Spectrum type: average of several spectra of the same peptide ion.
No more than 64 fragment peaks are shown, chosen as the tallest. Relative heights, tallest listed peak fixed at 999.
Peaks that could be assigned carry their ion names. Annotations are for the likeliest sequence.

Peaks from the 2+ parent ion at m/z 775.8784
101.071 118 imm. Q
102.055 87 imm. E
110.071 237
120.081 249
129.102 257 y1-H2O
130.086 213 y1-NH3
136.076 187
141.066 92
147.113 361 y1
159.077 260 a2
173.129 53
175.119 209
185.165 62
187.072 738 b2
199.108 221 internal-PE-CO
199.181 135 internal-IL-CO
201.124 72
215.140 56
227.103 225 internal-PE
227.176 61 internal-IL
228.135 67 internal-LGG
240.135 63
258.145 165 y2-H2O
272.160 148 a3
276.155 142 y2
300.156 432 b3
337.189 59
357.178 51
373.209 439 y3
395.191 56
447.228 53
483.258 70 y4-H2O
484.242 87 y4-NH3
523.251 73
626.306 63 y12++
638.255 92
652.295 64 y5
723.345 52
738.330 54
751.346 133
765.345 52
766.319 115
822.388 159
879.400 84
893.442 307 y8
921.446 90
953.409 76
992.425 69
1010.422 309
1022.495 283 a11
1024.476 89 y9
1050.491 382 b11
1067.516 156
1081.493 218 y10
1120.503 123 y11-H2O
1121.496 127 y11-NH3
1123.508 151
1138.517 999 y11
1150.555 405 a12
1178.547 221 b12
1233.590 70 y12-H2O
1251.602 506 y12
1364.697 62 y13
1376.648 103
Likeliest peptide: GEILGGMAAVEQPEK plus a sodium ion in place of a proton (+21.982 Da), site not determined (99%)

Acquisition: Organism(s): Escherichia coli. Fragmentation was carried out by HCD.